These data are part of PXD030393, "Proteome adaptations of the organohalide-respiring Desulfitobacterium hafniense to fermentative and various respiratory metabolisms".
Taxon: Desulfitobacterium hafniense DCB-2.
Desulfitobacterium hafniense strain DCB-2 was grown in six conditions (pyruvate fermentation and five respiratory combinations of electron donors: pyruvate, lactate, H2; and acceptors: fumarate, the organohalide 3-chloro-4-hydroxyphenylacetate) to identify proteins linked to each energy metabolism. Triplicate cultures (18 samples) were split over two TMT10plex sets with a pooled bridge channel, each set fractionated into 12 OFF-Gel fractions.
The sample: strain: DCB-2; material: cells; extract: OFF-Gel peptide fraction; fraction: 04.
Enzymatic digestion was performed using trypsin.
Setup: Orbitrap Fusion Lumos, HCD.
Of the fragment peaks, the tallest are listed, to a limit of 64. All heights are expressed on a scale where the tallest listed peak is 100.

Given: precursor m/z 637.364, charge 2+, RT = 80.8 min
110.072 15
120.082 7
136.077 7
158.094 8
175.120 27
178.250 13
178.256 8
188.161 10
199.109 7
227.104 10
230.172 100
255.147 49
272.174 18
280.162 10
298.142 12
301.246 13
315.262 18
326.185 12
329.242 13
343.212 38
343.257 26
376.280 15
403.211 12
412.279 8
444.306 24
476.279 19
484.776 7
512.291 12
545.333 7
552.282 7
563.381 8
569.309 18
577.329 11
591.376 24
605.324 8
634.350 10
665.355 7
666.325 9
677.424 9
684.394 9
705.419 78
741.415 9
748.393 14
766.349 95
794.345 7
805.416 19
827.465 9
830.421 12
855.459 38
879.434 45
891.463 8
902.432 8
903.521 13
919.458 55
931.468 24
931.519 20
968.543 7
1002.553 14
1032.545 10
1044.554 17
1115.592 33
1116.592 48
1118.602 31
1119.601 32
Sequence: (+229.16)-LTFNPEAPR
ID confidence: 99%
Next best: n/a
Mods: a TMT 6/10/11-plex tag on the N-terminus
Theoretical neutral mass: 1272.7029 Da
Matched intensity: 44%
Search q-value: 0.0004
Protein match: ResB family protein (Dhaf_3358, B8G2M6)
Residues the ladder does not order: P5-E6
Fragment matches:
110.072 15 unassigned
120.082 7 imm F
136.077 7 unassigned
158.094 8 y1-NH3
175.120 27 y1
178.250 13 unassigned
178.256 8 unassigned
188.161 10 unassigned
199.109 7 unassigned
227.104 10 unassigned
230.172 100 tag ion
255.147 49 y2-NH3
272.174 18 y2
280.162 10 unassigned
298.142 12 internal PEA
301.246 13 unassigned
315.262 18 a1
326.185 12 y3-NH3
329.242 13 unassigned
343.212 38 y3
343.257 26 b1
376.280 15 unassigned
403.211 12 unassigned
412.279 8 unassigned
444.306 24 b2
476.279 19 unassigned
484.776 7 unassigned
512.291 12 unassigned
545.333 7 unassigned
552.282 7 y5-NH3
563.381 8 a3
569.309 18 y5
577.329 11 unassigned
591.376 24 b3
605.324 8 unassigned
634.350 10 unassigned
665.355 7 unassigned
666.325 9 y6-NH3
677.424 9 a4
684.394 9 unassigned
705.419 78 b4
741.415 9 unassigned
748.393 14 unassigned
766.349 95 unassigned
794.345 7 unassigned
805.416 19 unassigned
827.465 9 unassigned
830.421 12 y7
855.459 38 unassigned
879.434 45 unassigned
891.463 8 unassigned
902.432 8 unassigned
903.521 13 a6
919.458 55 unassigned
931.468 24 y8
931.519 20 b6
968.543 7 unassigned
1002.553 14 b7
1032.545 10 unassigned
1044.554 17 unassigned
1115.592 33 unassigned
1116.592 48 unassigned
1118.602 31 unassigned
1119.601 32 unassigned